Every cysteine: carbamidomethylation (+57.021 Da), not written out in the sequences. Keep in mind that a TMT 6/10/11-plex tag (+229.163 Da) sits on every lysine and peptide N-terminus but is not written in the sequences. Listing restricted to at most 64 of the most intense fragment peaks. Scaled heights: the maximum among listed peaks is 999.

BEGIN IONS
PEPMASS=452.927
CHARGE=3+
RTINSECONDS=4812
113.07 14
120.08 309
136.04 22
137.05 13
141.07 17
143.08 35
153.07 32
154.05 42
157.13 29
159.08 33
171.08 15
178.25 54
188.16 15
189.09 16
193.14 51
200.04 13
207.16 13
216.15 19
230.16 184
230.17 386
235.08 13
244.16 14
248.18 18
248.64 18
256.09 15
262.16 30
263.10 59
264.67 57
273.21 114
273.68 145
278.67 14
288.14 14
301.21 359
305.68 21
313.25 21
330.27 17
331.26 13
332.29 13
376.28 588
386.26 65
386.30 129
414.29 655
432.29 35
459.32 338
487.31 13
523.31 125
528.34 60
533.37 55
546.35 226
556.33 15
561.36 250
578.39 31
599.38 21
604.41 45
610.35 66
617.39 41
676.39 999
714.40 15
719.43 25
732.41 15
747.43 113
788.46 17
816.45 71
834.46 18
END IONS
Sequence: AIFDASM[+15.9949]K (confidence 99%)
Modified residues: oxidation on M7
Formula: C55[13C]8H103N11[15N]2O17S
Calculated mass: 1355.7525 Da
Bond coverage: 7 of 7
Protein: Peptidoglycan-binding LysM (Dhaf_2273, B8FSU3)
Residues: 29-36
Observed mass: 1355.759 Da
Order not shown by the fragments: none
Fragment matches:
* 120.08 = F immonium
* 141.07 = int(AS-H2O)
* 159.08 = int(AS)
* 230.16 = y2-CH4SO++
* 230.17 = whole tag
* 235.08 = int(SM[+15.9949])
* 262.16 = y2++
* 263.10 = int(FD)
* 273.21 = a1
* 273.68 = y3-CH4SO++
* 301.21 = b1
* 305.68 = y3++
* 376.28 = y1
* 386.30 = a2
* 414.29 = b2
* 459.32 = y2-CH4SO
* 523.31 = y2
* 533.37 = a3
* 546.35 = y3-CH4SO
* 561.36 = b3
* 610.35 = y3
* 617.39 = y4-CH4SO
* 676.39 = b4
* 719.43 = a5
* 732.41 = y5-CH4SO
* 747.43 = b5
* 816.45 = b6-H2O
* 834.46 = b6

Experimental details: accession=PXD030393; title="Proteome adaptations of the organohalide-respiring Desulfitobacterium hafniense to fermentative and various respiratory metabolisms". The sample material stems from Desulfitobacterium hafniense DCB-2. Recorded for this sample: strain: DCB-2; material: cells; extract: OFF-Gel peptide fraction; fraction: 03. The digesting enzyme was trypsin. Tandem mass spectra were obtained on Orbitrap Fusion Lumos by means of HCD fragmentation.